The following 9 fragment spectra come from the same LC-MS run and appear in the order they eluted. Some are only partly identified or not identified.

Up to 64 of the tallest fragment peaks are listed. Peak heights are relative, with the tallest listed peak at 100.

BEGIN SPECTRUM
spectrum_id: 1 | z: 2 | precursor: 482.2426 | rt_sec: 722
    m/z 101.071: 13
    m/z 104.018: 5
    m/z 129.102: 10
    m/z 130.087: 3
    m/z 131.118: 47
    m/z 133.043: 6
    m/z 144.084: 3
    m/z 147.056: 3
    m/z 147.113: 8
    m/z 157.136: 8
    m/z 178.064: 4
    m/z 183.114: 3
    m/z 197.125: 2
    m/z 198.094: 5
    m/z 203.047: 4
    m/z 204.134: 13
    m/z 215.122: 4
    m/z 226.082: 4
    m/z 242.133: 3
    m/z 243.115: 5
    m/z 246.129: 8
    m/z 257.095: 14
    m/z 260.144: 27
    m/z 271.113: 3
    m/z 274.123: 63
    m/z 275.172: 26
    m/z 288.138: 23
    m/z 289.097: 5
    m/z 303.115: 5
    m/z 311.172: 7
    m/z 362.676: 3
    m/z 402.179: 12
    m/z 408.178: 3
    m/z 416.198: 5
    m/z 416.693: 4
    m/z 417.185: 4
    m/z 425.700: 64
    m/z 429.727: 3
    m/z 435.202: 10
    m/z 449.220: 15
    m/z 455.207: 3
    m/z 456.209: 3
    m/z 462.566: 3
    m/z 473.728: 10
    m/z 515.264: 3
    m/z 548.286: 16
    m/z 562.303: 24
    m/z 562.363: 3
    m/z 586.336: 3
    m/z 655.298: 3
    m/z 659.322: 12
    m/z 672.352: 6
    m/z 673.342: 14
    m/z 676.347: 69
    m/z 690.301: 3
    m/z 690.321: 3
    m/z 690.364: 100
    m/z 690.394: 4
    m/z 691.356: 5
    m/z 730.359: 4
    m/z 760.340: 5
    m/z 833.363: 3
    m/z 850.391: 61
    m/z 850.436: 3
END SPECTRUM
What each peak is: 147.113 -> y1 +K, 204.134 -> y2 +G, 275.172 -> y3 +A, 449.220 -> y4 +C(pam), 562.303 -> y5 +L, 690.364 -> y6 +Q, 850.391 -> y7 +C(cam), 425.700 -> y7(2+), 274.123 -> b2 +LC(cam), 402.179 -> b3 +Q, 515.264 -> b4 +L, 760.340 -> b6 +C(pam)A, 129.102 -> y1-H2O, 130.087 -> y1-NH3, 673.342 -> y6-NH3, 833.363 -> y7-NH3, 417.185 -> y7-NH3(2+), 246.129 -> a2, 473.728 -> prec-NH3(2+), 260.144 -> LC(pam)-CO internal, 288.138 -> LC(pam) internal, 289.097 -> C(cam)Q internal, 303.115 -> C(pam)AG internal, 416.198 -> QLC(pam) internal, 101.071 -> immonium Q, 133.043 -> immonium C(cam)
Matches:
#1 LC(cam)QLC(pam)AGK | 0.90

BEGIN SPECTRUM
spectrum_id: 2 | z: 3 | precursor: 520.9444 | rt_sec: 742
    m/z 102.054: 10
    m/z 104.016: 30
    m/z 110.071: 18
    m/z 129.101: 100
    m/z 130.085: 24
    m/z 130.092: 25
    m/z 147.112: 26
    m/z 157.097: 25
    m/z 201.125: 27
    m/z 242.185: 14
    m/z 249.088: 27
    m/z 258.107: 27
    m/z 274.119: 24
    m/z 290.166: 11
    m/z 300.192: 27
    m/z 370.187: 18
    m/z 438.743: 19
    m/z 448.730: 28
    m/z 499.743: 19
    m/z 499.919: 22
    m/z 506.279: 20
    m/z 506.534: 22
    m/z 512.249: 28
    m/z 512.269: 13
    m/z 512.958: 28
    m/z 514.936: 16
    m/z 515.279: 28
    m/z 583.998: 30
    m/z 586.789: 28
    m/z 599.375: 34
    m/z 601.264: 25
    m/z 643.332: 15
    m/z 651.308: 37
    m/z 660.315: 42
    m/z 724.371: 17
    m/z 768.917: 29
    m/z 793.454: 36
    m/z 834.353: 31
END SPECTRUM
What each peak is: 147.112 -> y1 +K, 599.375 -> y5, 300.192 -> y5(2+), 660.315 -> y10(2+), 724.371 -> y11(2+) +K, 242.185 -> b2 +LK, 834.353 -> b6, 586.789 -> b9(2+) +KPL, 643.332 -> b10(2+) +L, 129.101 -> y1-H2O, 130.085 -> y1-NH3, 651.308 -> y10-H2O(2+), 514.936 -> prec-H2O(3+), 102.054 -> immonium E
Matches:
#1 LKE(me)C(cam)C(cam)EKPLLEK | 0.40
#2 LKEC(cam)C(cam)E(me)KPLLEK | 0.40
#3 LKEC(cam)C(cam)EK(me)PLLEK | 0.10
The peaks do not settle the modification site.

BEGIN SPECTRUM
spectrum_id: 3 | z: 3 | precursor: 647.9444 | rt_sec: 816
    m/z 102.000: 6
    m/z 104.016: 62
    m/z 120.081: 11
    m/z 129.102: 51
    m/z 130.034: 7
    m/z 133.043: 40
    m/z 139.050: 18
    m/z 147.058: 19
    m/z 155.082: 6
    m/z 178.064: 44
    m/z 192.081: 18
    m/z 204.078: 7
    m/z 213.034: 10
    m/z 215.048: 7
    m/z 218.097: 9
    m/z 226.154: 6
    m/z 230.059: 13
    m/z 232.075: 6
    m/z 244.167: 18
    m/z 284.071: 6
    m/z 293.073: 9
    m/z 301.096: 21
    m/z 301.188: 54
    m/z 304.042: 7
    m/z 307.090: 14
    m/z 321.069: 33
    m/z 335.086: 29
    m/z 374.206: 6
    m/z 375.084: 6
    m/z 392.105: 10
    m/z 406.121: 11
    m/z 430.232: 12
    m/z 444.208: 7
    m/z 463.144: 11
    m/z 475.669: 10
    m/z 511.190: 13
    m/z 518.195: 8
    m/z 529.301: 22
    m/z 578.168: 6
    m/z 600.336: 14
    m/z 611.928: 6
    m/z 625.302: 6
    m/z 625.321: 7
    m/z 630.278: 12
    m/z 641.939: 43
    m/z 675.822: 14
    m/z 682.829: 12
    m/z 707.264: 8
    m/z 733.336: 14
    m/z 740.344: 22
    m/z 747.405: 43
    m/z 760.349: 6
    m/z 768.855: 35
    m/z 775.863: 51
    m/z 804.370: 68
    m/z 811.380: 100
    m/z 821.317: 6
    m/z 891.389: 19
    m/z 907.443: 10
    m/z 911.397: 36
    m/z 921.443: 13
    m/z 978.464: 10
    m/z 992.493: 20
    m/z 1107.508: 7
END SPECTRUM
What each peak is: 244.167 -> y2 +PK, 301.188 -> y3 +G, 430.232 -> y4 +E, 529.301 -> y5 +V, 600.336 -> y6 +A, 747.405 -> y7 +F, 374.206 -> y7(2+), 907.443 -> y8 +C(cam), 978.464 -> y9 +A, 1107.508 -> y10 +E, 625.321 -> y11(2+) +K(me), 682.829 -> y12(2+) +D, 740.344 -> y13(2+) +D, 775.863 -> y14(2+) +A, 811.380 -> y15(2+) +A, 891.389 -> y16(2+) +C(cam), 321.069 -> b2 +C(cam)C(cam), 392.105 -> b3 +A, 463.144 -> b4 +A, 578.168 -> b5 +D, 518.195 -> b9(2+), 707.264 -> b12(2+) +C(cam)FA, 821.317 -> b14(2+) +VE, 129.102 -> y1-H2O, 226.154 -> y2-H2O, 133.043 -> a1, 293.073 -> a2, 641.939 -> prec-H2O(3+), 155.082 -> GP internal, 232.075 -> C(cam)A internal, 444.208 -> ADDK(me) internal, 120.081 -> immonium F
Matches:
#1 C(cam)C(cam)AADDK(me)EAC(cam)FAVEGPK | 0.40
#2 C(cam)C(cam)AADD(me)KEAC(cam)FAVEGPK | 0.25
#3 C(cam)C(cam)AADDKE(me)AC(cam)FAVEGPK | 0.15
#4 C(cam)C(cam)AAD(me)DKEAC(cam)FAVEGPK | 0.05
The peaks do not settle the modification site.

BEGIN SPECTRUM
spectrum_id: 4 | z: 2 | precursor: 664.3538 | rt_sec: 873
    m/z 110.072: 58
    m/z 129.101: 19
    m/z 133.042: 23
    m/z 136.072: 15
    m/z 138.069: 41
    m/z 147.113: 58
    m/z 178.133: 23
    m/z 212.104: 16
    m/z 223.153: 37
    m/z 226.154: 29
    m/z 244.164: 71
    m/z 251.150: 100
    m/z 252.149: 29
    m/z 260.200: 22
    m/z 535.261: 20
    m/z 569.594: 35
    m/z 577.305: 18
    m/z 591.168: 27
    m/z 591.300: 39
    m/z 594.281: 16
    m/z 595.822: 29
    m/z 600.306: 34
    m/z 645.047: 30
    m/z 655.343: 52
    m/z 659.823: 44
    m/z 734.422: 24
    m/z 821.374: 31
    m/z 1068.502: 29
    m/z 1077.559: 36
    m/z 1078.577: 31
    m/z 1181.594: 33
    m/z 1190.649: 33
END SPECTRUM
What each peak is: -
Matches: unknown

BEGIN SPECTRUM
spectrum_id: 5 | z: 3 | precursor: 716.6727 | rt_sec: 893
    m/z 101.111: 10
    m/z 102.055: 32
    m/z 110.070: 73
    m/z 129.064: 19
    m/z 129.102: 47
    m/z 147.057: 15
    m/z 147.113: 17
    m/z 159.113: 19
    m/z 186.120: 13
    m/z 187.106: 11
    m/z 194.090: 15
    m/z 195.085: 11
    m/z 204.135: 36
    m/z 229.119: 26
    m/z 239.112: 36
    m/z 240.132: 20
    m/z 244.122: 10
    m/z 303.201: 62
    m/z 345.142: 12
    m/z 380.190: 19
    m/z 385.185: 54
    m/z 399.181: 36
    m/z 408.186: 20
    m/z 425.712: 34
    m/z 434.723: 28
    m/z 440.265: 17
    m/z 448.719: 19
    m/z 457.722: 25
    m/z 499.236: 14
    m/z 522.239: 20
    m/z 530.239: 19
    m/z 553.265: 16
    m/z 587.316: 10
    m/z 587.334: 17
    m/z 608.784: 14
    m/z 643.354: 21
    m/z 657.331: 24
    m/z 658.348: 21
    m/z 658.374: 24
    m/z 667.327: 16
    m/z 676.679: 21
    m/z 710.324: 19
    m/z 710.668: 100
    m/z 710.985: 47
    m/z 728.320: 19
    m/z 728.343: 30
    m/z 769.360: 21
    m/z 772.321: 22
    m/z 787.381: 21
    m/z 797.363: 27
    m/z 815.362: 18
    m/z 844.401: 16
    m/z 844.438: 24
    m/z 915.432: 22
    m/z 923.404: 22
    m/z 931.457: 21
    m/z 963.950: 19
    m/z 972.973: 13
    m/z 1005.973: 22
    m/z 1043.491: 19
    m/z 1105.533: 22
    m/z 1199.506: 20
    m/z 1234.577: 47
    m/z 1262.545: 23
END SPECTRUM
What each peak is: 147.113 -> y1 +K, 204.135 -> y2 +G, 303.201 -> y3 +V, 440.265 -> y4 +H, 587.334 -> y5 +F, 658.374 -> y6 +A, 844.438 -> y8 +GE, 931.457 -> y9 +S, 1105.533 -> y11 +SS, 553.265 -> y11(2+), 1234.577 -> y12 +E, 667.327 -> y13(2+) +V, 1005.973 -> y20(2+), 239.112 -> b2 +HT, 728.343 -> b7, 815.362 -> b8 +S, 408.186 -> b8(2+), 457.722 -> b9(2+) +V, 1043.491 -> b10 +E, 522.239 -> b10(2+), 923.404 -> b18(2+), 129.102 -> y1-H2O, 187.106 -> y2-NH3, 608.784 -> y12-H2O(2+), 787.381 -> y16-NH3(2+), 710.324 -> b7-H2O, 797.363 -> b8-H2O, 399.181 -> b8-H2O(2+), 448.719 -> b9-H2O(2+), 772.321 -> b16-H2O(2+), 963.950 -> b19-H2O(2+), 710.668 -> prec-H2O(3+), 710.985 -> prec-NH3(3+), 229.119 -> VE internal, 345.142 -> SGEA internal, 102.055 -> immonium E, 110.070 -> immonium H
Matches:
#1 HTFS(fo)GVASVESSSGEAFHVGK | 0.65

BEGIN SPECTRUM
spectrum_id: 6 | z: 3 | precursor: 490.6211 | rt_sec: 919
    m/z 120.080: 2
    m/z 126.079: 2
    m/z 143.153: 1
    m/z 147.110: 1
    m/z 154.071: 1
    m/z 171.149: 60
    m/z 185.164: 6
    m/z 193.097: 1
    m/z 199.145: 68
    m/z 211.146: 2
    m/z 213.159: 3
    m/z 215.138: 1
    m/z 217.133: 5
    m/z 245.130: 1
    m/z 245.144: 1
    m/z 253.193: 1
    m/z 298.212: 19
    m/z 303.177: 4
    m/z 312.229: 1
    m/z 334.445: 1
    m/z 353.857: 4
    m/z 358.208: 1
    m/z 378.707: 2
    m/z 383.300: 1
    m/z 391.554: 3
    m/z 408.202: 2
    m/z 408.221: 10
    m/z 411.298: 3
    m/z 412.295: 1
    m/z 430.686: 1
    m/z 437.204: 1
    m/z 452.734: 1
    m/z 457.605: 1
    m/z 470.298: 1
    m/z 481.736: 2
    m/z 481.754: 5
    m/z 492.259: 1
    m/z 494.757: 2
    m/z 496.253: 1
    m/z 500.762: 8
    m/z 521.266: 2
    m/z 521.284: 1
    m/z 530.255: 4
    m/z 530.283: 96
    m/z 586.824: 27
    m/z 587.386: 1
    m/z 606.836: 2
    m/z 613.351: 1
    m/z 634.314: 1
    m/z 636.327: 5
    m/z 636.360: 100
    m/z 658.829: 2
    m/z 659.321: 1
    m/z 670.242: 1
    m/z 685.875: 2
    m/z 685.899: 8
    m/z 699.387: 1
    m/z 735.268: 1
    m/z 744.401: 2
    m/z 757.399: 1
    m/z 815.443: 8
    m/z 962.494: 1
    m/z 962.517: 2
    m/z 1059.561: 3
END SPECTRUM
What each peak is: -
Matches: not identified

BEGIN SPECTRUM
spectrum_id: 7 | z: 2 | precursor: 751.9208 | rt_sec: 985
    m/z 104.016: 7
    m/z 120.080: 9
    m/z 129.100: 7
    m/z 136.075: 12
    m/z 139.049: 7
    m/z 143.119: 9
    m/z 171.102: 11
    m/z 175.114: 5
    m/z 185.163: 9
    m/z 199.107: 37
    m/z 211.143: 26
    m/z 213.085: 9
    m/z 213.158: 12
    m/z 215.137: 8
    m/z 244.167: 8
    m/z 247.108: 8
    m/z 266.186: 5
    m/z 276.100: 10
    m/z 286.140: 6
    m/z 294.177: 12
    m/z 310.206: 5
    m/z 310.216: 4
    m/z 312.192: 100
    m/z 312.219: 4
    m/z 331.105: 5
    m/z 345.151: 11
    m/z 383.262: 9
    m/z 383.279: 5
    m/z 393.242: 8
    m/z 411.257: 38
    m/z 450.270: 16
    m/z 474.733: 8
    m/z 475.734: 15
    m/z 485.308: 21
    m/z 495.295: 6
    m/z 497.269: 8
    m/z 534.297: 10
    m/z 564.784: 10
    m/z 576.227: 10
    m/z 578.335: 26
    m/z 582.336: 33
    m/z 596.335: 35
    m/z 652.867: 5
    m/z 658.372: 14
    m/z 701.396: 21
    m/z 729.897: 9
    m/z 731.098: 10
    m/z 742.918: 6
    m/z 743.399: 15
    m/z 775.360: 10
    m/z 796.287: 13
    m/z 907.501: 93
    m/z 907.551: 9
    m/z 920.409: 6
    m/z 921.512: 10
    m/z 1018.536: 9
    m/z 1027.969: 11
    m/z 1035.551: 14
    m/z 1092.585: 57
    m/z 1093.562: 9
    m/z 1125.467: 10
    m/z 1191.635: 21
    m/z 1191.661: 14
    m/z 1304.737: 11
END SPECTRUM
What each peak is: 582.336 -> y6, 907.501 -> y9 +PS(fo)I, 1035.551 -> y10 +Q, 1092.585 -> y11 +G, 1191.635 -> y12 +V, 1304.737 -> y13 +I, 652.867 -> y13(2+), 701.396 -> y14(2+) +P, 199.107 -> b2 +TP, 312.192 -> b3 +I, 411.257 -> b4 +V, 596.335 -> b6 +GQ, 921.512 -> b9 +PS(fo)I, 1018.536 -> y10-NH3, 294.177 -> b3-H2O, 393.242 -> b4-H2O, 450.270 -> b5-H2O, 578.335 -> b6-H2O, 742.918 -> prec-H2O(2+), 743.399 -> prec-NH3(2+), 185.163 -> IV-CO internal, 211.143 -> PI internal, 213.085 -> PS(fo) internal, 213.158 -> IV internal, 495.295 -> PIVGQ internal
Matches:
#1 TPIVGQPS(fo)IPGGPVR | 0.85

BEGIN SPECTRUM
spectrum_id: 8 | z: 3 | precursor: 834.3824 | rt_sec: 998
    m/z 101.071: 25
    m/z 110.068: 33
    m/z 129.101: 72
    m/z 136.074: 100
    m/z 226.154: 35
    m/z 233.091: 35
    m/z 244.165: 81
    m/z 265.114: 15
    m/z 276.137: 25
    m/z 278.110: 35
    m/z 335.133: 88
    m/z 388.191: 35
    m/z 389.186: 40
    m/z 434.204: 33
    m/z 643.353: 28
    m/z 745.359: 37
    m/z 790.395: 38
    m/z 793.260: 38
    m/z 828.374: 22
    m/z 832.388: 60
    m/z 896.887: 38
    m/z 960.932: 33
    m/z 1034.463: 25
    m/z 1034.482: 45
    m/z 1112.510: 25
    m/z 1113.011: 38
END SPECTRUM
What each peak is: 244.165 -> y2 +PK, 745.359 -> y13(2+), 832.388 -> y14(2+) +C(pam), 960.932 -> y16(2+) +QE, 1034.463 -> y17(2+) +F, 1112.510 -> y19(2+) +GV, 278.110 -> b2 +YN, 335.133 -> b3 +G, 434.204 -> b4 +V, 129.101 -> y1-H2O, 226.154 -> y2-H2O, 828.374 -> prec-H2O(3+), 101.071 -> immonium Q, 136.074 -> immonium Y, 1113.011 -> y19(2+) iso1
Matches:
#1 YNGVFQEC(pam)C(cam)QAEDKGAC(cam)LLPK | 0.40

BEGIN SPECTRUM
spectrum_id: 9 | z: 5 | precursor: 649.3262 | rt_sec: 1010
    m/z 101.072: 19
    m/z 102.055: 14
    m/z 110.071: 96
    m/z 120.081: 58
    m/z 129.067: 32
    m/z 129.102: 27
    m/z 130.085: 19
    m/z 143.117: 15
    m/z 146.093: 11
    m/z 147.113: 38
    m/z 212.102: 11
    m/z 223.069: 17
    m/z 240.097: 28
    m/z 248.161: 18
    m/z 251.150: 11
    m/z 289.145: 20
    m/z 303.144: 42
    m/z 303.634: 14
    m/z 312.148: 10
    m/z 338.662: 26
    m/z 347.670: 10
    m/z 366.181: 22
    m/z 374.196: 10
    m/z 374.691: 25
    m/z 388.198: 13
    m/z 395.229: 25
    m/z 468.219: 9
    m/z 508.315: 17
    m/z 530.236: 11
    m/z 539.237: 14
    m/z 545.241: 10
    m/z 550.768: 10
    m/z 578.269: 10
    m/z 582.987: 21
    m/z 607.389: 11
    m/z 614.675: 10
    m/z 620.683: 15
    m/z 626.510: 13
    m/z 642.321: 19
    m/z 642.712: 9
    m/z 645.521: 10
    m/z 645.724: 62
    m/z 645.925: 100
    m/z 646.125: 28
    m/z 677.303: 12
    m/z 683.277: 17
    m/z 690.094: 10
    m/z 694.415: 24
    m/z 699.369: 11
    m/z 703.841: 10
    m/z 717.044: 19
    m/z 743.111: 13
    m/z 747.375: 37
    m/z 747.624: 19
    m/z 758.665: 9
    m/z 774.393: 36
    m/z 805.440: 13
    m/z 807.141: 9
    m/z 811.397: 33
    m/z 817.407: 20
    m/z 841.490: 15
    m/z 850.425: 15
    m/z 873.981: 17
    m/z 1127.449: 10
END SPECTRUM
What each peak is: -
Matches: unassigned

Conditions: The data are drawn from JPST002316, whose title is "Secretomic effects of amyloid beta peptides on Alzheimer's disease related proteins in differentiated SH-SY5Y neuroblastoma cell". The sample analysed here came from Homo sapiens. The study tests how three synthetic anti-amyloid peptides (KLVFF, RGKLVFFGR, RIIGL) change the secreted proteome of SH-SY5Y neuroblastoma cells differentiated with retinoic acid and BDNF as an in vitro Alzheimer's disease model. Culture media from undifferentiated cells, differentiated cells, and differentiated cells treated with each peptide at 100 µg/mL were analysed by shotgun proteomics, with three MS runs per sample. Sample details: strain: SH-SY5Y; material: culture medium (secretome); treatment: none; medium: DMEM with 10% FBS; method: nanoLC ZenoTOF 7600 DDA. Protease for the digest: trypsin. Ions fragmented via HCD.